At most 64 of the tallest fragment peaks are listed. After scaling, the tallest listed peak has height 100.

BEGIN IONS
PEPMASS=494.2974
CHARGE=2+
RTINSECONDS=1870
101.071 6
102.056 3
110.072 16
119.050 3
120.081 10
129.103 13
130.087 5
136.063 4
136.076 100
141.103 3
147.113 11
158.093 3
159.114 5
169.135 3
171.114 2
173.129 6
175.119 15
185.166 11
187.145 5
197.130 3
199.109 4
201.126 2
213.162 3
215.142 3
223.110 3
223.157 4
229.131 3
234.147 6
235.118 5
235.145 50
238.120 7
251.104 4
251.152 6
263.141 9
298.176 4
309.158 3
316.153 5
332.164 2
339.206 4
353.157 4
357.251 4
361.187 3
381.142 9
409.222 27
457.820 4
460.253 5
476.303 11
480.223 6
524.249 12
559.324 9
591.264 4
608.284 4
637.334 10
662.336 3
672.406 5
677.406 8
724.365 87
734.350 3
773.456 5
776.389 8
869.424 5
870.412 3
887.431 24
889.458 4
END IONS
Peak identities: y1+ at 175.119, y3+ at 361.187, y4+ at 460.253, y5+ at 559.324, y6+ at 672.406, y7+ at 773.456, b2+ at 215.142, y1-NH3+ at 158.093, b2-H2O+ at 197.130, b3-H2O+ at 298.176, a2+ at 187.145, Imm-E at 102.056
Peptide call: LTTLVVGER
How sure: fairly high, 90%
Mods: none; Molecular formula: C43H78N12O14; Theoretical neutral mass: 986.5760 Da; Error: +4.3 ppm; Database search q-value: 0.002; Protein's organism: Saccharomyces cerevisiae; Specificity: one end was not made by the enzyme

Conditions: Biological source: Saccharomyces cerevisiae. Digested with trypsin. Acquired with HCD fragmentation.